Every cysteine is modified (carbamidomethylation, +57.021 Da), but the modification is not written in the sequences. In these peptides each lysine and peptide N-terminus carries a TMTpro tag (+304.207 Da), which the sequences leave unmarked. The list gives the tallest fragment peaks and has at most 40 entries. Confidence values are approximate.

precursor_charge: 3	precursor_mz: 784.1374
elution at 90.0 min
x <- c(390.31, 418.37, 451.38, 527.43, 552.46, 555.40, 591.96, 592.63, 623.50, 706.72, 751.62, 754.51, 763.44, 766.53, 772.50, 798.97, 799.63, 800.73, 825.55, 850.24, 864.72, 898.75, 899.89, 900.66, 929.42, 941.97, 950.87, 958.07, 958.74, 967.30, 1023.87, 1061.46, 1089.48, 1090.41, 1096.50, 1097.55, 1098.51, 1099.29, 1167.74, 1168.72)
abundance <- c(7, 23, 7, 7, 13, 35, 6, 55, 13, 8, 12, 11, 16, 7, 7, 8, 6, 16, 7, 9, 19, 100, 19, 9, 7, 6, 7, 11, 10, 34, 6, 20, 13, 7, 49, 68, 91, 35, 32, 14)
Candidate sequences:
- LHPVKPMNAMATK: 99%
Molecular formula: C87[13C]21H183N21[15N]6O25S2 | Theoretical neutral mass: 2349.3846 Da | Cleavages seen: 11 of 12 | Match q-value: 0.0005 | Neutral mass: 2349.390 Da
Identified fragments: 390.31 [a1+]; 418.37 [b1+]; 451.38 [y1+]; 552.46 [y2+]; 555.40 [b2+]; 592.63 [b5++]; 623.50 [y3+]; 706.72 [b7++]; 751.62 [b4+]; 754.51 [y4+]; 763.44 [b8++]; 798.97 [b9++]; 800.73 [y9++]; 825.55 [y5+]; 850.24 [y10++]; 864.72 [b10++]; 898.75 [y11++]; 950.87 [b12++]; 958.07 [y12-H2O++]; 967.30 [y12++]; 1167.74 [y8+]; 1168.72 [y8+ 13C]

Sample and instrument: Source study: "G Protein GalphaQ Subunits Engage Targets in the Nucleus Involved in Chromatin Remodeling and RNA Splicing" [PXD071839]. This sample is of Homo sapiens origin. Conditions of this sample: strain: HEK293A; material: cells; extract: streptavidin pulldown of biotinylated proteins; multiplexed conditions: Galphaq(Q209L)-TurboID, Galphaq(wild type)-TurboID, TurboID-CaaX control. Proteolysis: trypsin. Fragmentation: CID; instrument: Orbitrap Fusion. Low-resolution MS/MS; allow 0.5 m/z on fragment masses.